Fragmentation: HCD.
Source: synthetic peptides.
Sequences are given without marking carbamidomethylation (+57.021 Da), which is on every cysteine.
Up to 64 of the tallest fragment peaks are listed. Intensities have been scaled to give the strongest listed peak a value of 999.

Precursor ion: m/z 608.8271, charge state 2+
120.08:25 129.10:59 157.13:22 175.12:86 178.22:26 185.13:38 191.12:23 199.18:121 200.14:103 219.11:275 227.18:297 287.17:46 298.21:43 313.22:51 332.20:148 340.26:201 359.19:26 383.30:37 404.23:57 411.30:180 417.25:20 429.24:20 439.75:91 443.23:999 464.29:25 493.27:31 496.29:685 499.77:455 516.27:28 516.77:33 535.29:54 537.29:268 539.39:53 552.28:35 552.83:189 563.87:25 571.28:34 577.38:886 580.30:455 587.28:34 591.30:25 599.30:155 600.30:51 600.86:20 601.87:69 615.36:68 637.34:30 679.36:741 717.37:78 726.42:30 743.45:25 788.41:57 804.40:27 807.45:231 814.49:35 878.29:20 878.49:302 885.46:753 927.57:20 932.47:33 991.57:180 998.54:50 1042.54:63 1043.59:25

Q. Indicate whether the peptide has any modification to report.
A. Modifications to report: none.

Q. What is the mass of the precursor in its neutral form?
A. Take the m/z, subtract 1.00728, multiply what remains by 2, and you get 1215.640 Da.

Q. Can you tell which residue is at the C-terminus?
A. Arginine, symbol R.

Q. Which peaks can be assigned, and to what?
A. 443.23: y(7)^2, 885.46: y(7), 499.77: y(8)^2, 219.11: b(2), 332.20: b(3), 175.12: y(1), 717.37: y(5), 1042.54: b(9), 788.41: y(6), 535.29: y(9)^2, 998.54: y(8), 359.19: y(5)^2, 120.08: F immonium, 191.12: a(2), 417.25: y(3)

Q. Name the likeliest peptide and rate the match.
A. FALPAHYLER
Match confidence: very high, 99%

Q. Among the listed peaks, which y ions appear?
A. y1, y3, y5, y6, y7, y8 and y9.

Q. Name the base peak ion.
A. At m/z 443.23: y(7)^2, corresponding to the last 7 residues (PAHYLER), charge 2+.